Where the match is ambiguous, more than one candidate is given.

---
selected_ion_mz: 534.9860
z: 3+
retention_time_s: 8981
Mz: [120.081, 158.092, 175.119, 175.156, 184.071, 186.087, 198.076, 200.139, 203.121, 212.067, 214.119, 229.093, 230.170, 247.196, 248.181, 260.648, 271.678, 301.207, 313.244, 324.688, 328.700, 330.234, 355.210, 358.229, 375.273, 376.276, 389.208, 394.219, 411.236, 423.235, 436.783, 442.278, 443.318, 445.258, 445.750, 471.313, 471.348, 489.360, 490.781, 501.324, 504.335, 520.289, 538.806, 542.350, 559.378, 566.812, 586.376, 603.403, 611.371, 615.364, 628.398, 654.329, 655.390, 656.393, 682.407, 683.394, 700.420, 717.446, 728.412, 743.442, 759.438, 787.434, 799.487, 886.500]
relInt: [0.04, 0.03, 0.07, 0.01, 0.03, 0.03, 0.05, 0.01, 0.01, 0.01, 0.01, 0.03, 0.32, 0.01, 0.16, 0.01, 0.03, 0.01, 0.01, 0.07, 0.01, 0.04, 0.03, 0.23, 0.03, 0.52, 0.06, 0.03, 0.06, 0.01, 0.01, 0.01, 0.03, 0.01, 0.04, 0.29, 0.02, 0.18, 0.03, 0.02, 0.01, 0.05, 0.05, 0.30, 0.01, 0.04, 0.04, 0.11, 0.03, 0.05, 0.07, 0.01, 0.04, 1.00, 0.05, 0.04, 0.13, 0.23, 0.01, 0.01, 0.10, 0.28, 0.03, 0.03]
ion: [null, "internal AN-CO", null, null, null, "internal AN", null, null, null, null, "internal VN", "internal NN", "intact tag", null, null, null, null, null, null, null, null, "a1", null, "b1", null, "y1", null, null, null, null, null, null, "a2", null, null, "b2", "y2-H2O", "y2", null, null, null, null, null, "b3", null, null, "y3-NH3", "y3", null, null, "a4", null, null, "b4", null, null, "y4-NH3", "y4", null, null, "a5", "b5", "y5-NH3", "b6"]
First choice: [TMT6plex]-QLANMVNNLK[TMT6plex]
Confidence: 99%
Monoisotopic mass: 1601.9329 Da | Error: +2.0 ppm | Matched intensity: 75% | Bond coverage: 9 of 9 | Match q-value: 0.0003 | Protein: E3 ubiquitin-protein ligase TRIM21 (TRIM21, P19474) | Species: Homo sapiens | Residues the ladder does not order: none

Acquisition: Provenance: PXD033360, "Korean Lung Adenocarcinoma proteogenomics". Species of origin: Homo sapiens. The protein sample was treated with trypsin for digestion. MS/MS on Q Exactive, fragmentation by HCD.